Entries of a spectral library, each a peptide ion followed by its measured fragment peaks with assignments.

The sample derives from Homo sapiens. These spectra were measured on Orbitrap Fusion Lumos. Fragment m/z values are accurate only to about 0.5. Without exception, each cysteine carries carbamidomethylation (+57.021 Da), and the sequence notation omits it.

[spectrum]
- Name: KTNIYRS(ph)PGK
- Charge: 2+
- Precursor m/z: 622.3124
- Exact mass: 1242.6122
Peak m/z                relative abundance [%]  ion
=======================================================================
129.08                  31                      y1-H2O
204.12                  7                       y2
226.21                  8
227.19                  9
244.17                  5
256.23                  17
258.18                  6
301.23                  69                      y3
313.16                  38
358.19                  53
359.46                  5
422.35                  11
443.21                  6
451.37                  9
462.70                  5
468.16                  6                       y4
469.33                  18
479.34                  17
492.43                  5
500.84                  5
514.23                  5
516.30                  5
520.65                  12
524.08                  5
526.46                  12                      y5-H3PO4
532.18                  5
550.89                  18
555.86                  5
564.45                  11
573.33                  100                     p-H3PO4 2+
574.10                  6
574.90                  5
582.37                  5
589.98                  6
599.93                  21
600.80                  5
604.28                  9
605.20                  5
613.70                  13
620.17                  5                       b5
667.46                  11
700.39                  7
703.24                  5
712.31                  11
713.38                  8
730.49                  5
757.40                  17
760.58                  7
763.04                  5
764.57                  5
788.61                  33
789.52                  11
817.56                  6
833.52                  5
845.57                  20                      b7-H3PO4
884.45                  5
886.45                  26
900.43                  6                       y7
918.49                  11
932.20                  6
943.57                  18                      b7
988.54                  6
999.58                  5                       b9-H3PO4
1017.55                 11                      y9-H3PO4
Confidence: highly likely